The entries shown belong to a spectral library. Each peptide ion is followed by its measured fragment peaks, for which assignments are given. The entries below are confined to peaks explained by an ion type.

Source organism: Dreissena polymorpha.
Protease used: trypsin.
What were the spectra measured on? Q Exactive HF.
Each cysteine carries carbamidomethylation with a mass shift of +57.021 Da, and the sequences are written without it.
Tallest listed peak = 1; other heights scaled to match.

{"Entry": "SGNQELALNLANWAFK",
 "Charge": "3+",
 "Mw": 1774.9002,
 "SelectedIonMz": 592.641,
 "peak_list": [[129.102, 0.486, "y1-H2O"], [130.086, 0.164, "y1-NH3"], [145.060, 0.067, "b2"], [147.113, 0.352, "y1"], [157.134, 0.164, "internal-LA-CO"], [159.092, 0.895, "immonium W"], [183.112, 0.080, "y3^2"], [185.129, 0.192, "internal-LA"], [200.139, 0.203, "internal-LN-CO"], [228.134, 0.273, "internal-LN"], [243.109, 0.095, "internal-NQ"], [259.104, 0.099, "b3"], [273.135, 0.089, "internal-NW-CO"], [294.181, 0.461, "y2"], [299.171, 0.180, "internal-ALN"], [301.129, 0.084, "internal-NW"], [365.218, 0.359, "y3"], [387.160, 0.080, "b4"], [443.204, 0.275, "internal-ANWA"], [499.179, 0.177, "b5-NH3"], [516.204, 0.242, "b5"], [551.298, 0.234, "y4"], [611.276, 0.054, "b6-H2O"], [612.269, 0.161, "b6-NH3"], [629.286, 0.204, "b6"], [665.348, 0.408, "y5"], [682.315, 0.236, "b7-H2O"], [683.297, 0.364, "b7-NH3"], [700.327, 0.238, "b7"], [736.377, 1.000, "y6"], [813.405, 0.058, "b8"], [849.465, 0.314, "y7"], [910.432, 0.077, "b9-NH3"], [946.472, 0.067, "y8-NH3"], [963.507, 0.304, "y8"], [1059.575, 0.063, "y9-NH3"]]}
Match confidence: 0.99